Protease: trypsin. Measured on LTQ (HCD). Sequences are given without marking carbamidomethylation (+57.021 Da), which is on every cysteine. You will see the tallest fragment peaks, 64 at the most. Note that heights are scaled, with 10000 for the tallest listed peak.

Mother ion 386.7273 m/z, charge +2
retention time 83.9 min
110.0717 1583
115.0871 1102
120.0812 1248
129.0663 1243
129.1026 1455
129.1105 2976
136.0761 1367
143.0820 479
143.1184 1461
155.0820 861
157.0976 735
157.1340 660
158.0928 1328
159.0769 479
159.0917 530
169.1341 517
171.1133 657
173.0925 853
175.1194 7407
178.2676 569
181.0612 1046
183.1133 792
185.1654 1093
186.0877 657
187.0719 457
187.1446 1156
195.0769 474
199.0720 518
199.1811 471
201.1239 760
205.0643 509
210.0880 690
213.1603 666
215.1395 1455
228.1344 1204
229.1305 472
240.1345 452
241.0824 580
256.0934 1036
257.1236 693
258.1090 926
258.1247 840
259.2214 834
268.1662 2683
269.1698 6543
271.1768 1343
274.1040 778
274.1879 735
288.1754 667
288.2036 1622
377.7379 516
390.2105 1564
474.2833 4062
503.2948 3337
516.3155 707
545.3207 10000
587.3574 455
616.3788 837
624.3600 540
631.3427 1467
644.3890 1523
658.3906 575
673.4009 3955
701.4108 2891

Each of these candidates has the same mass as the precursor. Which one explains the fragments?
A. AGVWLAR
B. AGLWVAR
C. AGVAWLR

Choose C, AGVAWLR.

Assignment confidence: 99%
What each peak is: 545.3207 is y4; 175.1194 is y1; 474.2833 is y3; 701.4108 is y6; 288.2036 is y2; 644.3890 is y5; 271.1768 is y2-NH3; 158.0928 is y1-NH3; 129.0663 is b2; 228.1344 is b3; 159.0917 is imm. W